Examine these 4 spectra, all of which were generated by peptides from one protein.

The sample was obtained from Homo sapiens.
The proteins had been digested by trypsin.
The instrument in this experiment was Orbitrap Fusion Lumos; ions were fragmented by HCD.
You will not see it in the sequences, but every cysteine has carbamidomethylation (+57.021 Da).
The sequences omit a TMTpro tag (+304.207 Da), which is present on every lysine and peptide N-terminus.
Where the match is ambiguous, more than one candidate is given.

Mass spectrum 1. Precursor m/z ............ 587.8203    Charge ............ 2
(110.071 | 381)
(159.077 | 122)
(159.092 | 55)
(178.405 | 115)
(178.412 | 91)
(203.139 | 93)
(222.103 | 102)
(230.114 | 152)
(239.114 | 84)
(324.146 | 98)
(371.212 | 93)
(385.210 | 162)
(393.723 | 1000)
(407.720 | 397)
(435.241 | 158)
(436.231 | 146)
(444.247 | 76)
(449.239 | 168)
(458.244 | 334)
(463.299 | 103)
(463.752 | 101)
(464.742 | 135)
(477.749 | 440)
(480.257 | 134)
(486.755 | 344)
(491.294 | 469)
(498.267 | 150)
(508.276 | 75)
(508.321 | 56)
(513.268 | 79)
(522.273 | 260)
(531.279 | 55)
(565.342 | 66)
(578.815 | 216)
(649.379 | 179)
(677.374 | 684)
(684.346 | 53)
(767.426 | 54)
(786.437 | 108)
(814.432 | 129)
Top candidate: WWHTGAL
ID confidence: 99%
Labelled peaks:
imm(H) 110.07
TG internal 159.08
imm(W) 159.09
y2 203.14
TGA internal 230.11
HT internal 239.11
WH internal 324.15
b4-H2O++ 449.24
b4++ 458.24
a1 463.30
b5-H2O++ 477.75
y5-H2O 480.26
b5++ 486.76
b1 491.29
y5 498.27
b6-H2O++ 513.27
b6++ 522.27
p-H2O++ 578.82
a2 649.38
b2 677.37
y6 684.35
a3 786.44
b3 814.43

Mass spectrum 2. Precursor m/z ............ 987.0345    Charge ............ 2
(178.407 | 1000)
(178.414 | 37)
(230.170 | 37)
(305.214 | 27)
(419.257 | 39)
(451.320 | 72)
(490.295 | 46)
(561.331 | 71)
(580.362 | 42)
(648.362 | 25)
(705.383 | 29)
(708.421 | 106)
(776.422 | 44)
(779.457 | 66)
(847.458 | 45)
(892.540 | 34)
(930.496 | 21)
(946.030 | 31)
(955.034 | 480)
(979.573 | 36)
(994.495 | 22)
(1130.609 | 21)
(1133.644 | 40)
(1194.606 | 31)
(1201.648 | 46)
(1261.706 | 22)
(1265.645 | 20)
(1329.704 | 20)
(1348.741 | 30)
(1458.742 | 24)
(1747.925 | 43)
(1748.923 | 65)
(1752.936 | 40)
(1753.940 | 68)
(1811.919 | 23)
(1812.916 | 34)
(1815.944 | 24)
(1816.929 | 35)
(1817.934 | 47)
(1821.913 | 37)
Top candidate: NAASGAAM(ox)SLAGAEK
ID confidence: 99%
Labelled peaks:
intact tag 305.21
b1 419.26
y1 451.32
b2 490.30
b3 561.33
y2 580.36
b4 648.36
b5 705.38
y4 708.42
b6 776.42
y5 779.46
b7 847.46
y6 892.54
b8-CH4SO 930.50
p-CH4SO++ 955.03
y7 979.57
b8 994.50
b10-CH4SO 1130.61
y9-CH4SO 1133.64
b10 1194.61
b11-CH4SO 1201.65
y11-CH4SO 1261.71
b11 1265.65
b13-CH4SO 1329.70
y12-CH4SO 1348.74
b14-CH4SO 1458.74

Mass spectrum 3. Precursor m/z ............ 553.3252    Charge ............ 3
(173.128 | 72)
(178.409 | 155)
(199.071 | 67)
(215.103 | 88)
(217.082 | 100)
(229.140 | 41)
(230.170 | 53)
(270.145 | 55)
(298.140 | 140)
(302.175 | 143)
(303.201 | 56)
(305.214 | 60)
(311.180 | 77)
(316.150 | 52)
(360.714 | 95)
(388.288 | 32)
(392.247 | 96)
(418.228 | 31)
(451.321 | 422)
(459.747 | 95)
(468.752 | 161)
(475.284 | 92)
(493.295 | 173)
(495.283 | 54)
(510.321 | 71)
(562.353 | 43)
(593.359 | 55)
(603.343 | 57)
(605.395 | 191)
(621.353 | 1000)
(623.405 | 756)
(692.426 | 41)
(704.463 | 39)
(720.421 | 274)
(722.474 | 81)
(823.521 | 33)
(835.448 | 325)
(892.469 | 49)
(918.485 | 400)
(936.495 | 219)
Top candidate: STQVDTVATK
ID confidence: 99%
Labelled peaks:
DT-H2O internal 199.07
VD internal 215.10
DT internal 217.08
VDT-H2O internal 298.14
y3-H2O++ 303.20
intact tag 305.21
VDT internal 316.15
b1 392.25
y1 451.32
b2-H2O 475.28
b2 493.30
a3 593.36
b3-H2O 603.34
y3-H2O 605.40
b3 621.35
y3 623.41
a4 692.43
y4-H2O 704.46
b4 720.42
y4 722.47
y5 823.52
b5 835.45
b6-H2O 918.49
b6 936.50

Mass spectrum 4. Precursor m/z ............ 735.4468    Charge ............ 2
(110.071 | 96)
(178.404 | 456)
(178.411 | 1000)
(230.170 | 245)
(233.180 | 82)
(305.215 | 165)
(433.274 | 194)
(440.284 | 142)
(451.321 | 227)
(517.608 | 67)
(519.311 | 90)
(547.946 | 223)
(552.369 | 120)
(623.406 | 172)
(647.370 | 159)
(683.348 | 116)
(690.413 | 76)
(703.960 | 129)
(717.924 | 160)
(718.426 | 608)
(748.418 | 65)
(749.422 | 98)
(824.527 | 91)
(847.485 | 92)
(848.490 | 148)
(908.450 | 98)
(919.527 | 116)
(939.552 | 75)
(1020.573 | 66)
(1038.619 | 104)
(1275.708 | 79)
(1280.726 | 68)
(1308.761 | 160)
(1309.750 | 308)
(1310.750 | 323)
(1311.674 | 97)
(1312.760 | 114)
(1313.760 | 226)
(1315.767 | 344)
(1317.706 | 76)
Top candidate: QVDTVATK
ID confidence: 99%
Labelled peaks:
intact tag 305.22
b1 433.27
y1 451.32
y7++ 519.31
y2 552.37
y3 623.41
b3 647.37
b4 748.42
b5 847.49

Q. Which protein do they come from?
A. Amino acid transporter heavy chain SLC3A2 (SLC3A2, P08195).

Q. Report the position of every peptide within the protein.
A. NAASGAAMSLAGAEK (126-140), WWHTGAL (218-224), STQVDTVATK (320-329), QVDTVATK (322-329).

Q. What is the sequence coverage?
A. That is 32 of 630 residues, so 5%.